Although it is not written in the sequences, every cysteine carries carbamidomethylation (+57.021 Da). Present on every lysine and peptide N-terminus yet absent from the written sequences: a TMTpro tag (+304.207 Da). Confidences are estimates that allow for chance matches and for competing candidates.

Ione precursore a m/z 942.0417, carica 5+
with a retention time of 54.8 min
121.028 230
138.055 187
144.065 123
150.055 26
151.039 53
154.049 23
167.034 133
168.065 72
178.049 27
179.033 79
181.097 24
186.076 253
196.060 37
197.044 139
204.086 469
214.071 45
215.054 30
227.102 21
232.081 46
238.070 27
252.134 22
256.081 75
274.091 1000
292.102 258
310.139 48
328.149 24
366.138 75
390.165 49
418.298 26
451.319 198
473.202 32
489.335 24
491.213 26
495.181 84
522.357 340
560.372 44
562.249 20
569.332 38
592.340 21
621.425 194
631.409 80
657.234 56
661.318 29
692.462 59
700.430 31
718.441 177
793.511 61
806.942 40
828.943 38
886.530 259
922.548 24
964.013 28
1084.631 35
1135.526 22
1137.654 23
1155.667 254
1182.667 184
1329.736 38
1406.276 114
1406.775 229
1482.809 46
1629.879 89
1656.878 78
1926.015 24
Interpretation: LAAASPAPTAPETFPYETAVAK plus O-linked sugar of composition HexNAc2Hex2NeuAc4 (+1894.646 Da), site not determined
Probability correct: 0.90
Precursor neutral mass: 4705.172 Da
Assigned peaks:
274.091 → oxonium NeuAc-H2O
204.086 → oxonium HexNAc
522.357 → y2
886.530 → b7
292.102 → oxonium NeuAc
1155.667 → b10
186.076 → oxonium HexNAc-H2O
1406.775 → Y0++ isotope
451.319 → y1
621.425 → y3
138.055 → oxonium HexNAc fragment
1182.667 → y8
718.441 → b5
144.065 → oxonium HexNAc fragment
1406.276 → Y0++
1629.879 → b14
631.409 → b4
1656.878 → y12
366.138 → oxonium HexHexNAc
168.065 → oxonium HexNAc-2H2O
793.511 → y5
692.462 → y4
657.234 → oxonium HexHexNAcNeuAc
390.165 → PYE internal
310.139 → PET-H2O internal
1482.809 → b13
560.372 → b3
828.943 → y12++
1329.736 → y9
1084.631 → b9
700.430 → b5-H2O
661.318 → PYETAV internal
491.213 → PYET internal
418.298 → b1
922.548 → y6
489.335 → b2
328.149 → PET internal
1926.015 → y15
1137.654 → b10-H2O
227.102 → PE internal
562.249 → PYETA internal

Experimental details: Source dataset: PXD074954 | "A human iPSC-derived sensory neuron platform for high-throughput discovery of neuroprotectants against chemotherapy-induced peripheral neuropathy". Taxon: Homo sapiens. Experimental condition: run type: fraction series; extract: Fe-NTA phosphopeptide enrichment; fraction: 4. The proteins were cleaved with trypsin. Acquired on Orbitrap Ascend with HCD.